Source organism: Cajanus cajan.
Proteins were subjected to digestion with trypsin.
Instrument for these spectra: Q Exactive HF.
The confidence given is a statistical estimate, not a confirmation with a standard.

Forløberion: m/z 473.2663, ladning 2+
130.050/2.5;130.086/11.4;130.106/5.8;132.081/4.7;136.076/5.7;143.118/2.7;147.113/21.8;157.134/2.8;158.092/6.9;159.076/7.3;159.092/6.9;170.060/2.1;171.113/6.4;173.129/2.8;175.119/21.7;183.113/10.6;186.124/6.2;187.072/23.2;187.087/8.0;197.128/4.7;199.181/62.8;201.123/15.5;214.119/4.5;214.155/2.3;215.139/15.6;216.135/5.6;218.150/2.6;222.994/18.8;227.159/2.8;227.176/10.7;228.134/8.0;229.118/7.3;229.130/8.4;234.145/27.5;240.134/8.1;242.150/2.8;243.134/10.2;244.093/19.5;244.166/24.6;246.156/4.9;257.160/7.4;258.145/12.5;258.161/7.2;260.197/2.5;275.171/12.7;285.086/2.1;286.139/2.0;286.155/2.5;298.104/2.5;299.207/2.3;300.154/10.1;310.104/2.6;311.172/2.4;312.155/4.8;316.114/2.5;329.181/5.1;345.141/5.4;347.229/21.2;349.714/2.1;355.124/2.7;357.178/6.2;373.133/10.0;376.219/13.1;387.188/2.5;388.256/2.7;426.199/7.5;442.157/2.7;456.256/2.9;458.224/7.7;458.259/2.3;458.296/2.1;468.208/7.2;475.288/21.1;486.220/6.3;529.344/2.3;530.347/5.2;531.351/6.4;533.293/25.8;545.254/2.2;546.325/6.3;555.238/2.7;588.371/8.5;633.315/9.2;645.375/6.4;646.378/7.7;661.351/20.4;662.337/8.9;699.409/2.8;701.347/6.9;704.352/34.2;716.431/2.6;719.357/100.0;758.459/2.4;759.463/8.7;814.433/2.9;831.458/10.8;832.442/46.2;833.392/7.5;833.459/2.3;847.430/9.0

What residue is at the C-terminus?
It is lysine (K).

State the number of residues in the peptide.
9 residues.

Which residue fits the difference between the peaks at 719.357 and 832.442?
The peaks are 113.085 apart, matching leucine or isoleucine (L/I) with residue mass 113.084.

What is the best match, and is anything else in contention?
ILGEGELSK
Estimated probability: 99%

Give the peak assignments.
130.086: y1-NH3
147.113: y1
199.181: a2
216.135: y2-H2O
227.176: b2
234.145: y2
244.093: internal GEG
258.145: y5-H2O^2+
298.104: internal EGE-H2O
300.154: internal LGE
316.114: internal EGE
347.229: y3
357.178: internal LGEG
373.133: internal GEGE
387.188: internal GELS
458.259: y4-H2O
533.293: y5
662.337: y6
701.347: y7-H2O
719.357: y7
814.433: y8-H2O
832.442: y8
Another precursor seems to contribute: VWDAVTGAK (2+, m/z 473.75): y2 218.150, y3 275.171, b2 286.155, y4 376.219, y5 475.288, y6 546.325, y7 661.351, y8 847.430